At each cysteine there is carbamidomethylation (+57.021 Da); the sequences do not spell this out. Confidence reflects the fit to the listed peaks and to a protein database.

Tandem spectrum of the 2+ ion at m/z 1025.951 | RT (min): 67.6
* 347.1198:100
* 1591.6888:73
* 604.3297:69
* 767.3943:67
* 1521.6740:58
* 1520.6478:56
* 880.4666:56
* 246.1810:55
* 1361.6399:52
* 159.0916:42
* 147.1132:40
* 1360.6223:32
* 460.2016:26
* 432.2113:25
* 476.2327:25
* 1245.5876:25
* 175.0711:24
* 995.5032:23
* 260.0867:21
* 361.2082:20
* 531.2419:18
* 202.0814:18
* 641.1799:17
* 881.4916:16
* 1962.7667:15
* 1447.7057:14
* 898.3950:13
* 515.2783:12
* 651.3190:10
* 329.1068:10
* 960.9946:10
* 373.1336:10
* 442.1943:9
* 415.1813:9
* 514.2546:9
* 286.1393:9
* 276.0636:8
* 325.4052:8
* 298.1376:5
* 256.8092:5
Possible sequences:
- SSGDLACDSYDLYKDDVK | very high
Modified residues: only the fixed ones | Elemental formula: C86H131N21O35S | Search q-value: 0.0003 | Precursor neutral mass: 2049.887 Da | Residues whose order the peaks leave open: G3-D4, S9-Y10
Peak annotations:
* 347.1198:100 "b4"
* 1591.6888:73 "y13"
* 604.3297:69 "y5"
* 767.3943:67 "y6"
* 1521.6740:58 "n/a"
* 1520.6478:56 "y12"
* 880.4666:56 "y7"
* 246.1810:55 "y2"
* 1361.6399:52 "n/a"
* 159.0916:42 "n/a"
* 147.1132:40 "y1"
* 1360.6223:32 "y11"
* 460.2016:26 "b5"
* 432.2113:25 "a5"
* 476.2327:25 "y4"
* 1245.5876:25 "y10"
* 175.0711:24 "b2"
* 995.5032:23 "y8"
* 260.0867:21 "SGD internal"
* 361.2082:20 "y3"
* 531.2419:18 "b6"
* 202.0814:18 "n/a"
* 641.1799:17 "n/a"
* 881.4916:16 "n/a"
* 1962.7667:15 "n/a"
* 1447.7057:14 "n/a"
* 898.3950:13 "n/a"
* 515.2783:12 "n/a"
* 651.3190:10 "n/a"
* 329.1068:10 "b4-H2O"
* 960.9946:10 "n/a"
* 373.1336:10 "n/a"
* 442.1943:9 "b5-H2O"
* 415.1813:9 "n/a"
* 514.2546:9 "n/a"
* 286.1393:9 "GDL internal"
* 276.0636:8 "CD internal"
* 325.4052:8 "n/a"
* 298.1376:5 "n/a"
* 256.8092:5 "n/a"

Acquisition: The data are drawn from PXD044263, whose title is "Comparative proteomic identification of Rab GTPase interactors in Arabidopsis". The origin of the sample is Arabidopsis thaliana. Sample details: strain: Col-0; material: roots; treatment: naphthyl acetic acid; dose: 5 µM; time: 3 days after treatment (17 days growth); medium: 0.3x Murashige and Skoog, 1% sucrose, liquid; extract: anti-GFP co-immunoprecipitation of crosslinked microsomes. The protease used was trypsin. The mass spectrometer was Q Exactive.